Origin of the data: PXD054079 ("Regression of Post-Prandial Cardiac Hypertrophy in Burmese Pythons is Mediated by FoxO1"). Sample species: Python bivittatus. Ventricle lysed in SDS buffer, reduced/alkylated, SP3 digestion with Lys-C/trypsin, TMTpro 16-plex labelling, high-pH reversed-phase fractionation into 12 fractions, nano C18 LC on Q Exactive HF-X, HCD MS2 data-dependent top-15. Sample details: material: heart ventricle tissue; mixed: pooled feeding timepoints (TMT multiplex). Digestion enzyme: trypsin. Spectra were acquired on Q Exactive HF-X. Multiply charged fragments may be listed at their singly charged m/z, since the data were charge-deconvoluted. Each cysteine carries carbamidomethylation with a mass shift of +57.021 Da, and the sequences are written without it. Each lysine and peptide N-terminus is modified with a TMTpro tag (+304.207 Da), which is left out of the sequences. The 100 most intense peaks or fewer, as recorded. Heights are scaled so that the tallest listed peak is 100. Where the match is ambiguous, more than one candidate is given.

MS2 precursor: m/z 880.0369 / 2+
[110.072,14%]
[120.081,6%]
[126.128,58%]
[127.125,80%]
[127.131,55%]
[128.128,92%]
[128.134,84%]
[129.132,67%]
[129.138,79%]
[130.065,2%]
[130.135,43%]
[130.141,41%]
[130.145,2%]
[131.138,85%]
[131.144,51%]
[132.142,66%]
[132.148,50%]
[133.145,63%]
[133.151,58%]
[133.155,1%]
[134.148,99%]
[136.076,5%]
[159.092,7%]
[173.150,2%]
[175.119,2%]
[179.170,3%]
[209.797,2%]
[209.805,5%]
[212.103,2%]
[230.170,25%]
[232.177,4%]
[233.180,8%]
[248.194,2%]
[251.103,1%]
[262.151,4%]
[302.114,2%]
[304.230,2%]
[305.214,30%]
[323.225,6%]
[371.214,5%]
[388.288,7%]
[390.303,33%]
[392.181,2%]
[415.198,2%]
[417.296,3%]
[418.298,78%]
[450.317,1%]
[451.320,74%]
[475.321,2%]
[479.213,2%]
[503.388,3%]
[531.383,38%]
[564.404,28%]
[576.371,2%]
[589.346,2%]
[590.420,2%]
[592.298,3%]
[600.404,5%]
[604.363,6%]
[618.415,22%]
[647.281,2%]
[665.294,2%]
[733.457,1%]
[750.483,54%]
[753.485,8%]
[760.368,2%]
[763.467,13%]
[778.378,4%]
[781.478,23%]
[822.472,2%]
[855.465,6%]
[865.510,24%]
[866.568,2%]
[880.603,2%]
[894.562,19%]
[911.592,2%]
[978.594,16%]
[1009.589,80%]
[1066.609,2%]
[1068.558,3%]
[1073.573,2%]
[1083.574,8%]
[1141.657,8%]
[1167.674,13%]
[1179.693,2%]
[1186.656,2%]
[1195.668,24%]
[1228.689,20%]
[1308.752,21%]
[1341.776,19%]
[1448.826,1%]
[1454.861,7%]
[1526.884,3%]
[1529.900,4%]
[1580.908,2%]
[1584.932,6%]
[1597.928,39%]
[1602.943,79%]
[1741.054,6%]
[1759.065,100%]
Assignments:
451.320  y1 +K
564.404  y2 +I
750.483  y3 +W
865.510  y4 +D
978.594  y5 +L
1141.657  y6 +Y
1228.689  y7 +S
1341.776  y8 +I
418.298  b1 +I
531.383  b2 +I
618.415  b3 +S
781.478  b4 +Y
894.562  b5 +L
1009.589  b6 +D
1195.668  b7 +W
1308.752  b8 +I
733.457  y3-NH3
600.404  b3-H2O
763.467  b4-H2O
390.303  a1
503.388  a2
590.420  a3
753.485  a4
866.568  a5
1167.674  a7
1759.065  p
251.103  internal SY
302.114  internal DW
392.181  internal YLD
415.198  internal LDW
479.213  internal SYLD
136.076  immonium Y
159.092  immonium W
305.214  cleaved tag
126.128  tag reporter
127.125  tag reporter
127.131  tag reporter
128.128  tag reporter
128.134  tag reporter
129.132  tag reporter
129.138  tag reporter
130.135  tag reporter
130.141  tag reporter
130.145  tag reporter
131.138  tag reporter
131.144  tag reporter
132.142  tag reporter
132.148  tag reporter
133.145  tag reporter
133.151  tag reporter
133.155  tag reporter
134.148  tag reporter
Best hit: IISYLDWIK
Confidence: confident, 99%
Close rivals: none
PTMs: only the fixed ones
Monoisotopic mass: 1758.0577 Da
Mass error: +0.9 ppm
Share of listed intensity explained: 86%
Cleavages seen: 8 of 8
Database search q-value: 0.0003
Protein: complement subcomponent C1r (C1R, A0A9F2NP12)
Location: 696-704
Taxon: Python bivittatus
Precursor neutral mass: 1758.059 Da
Residues whose order the peaks leave open: none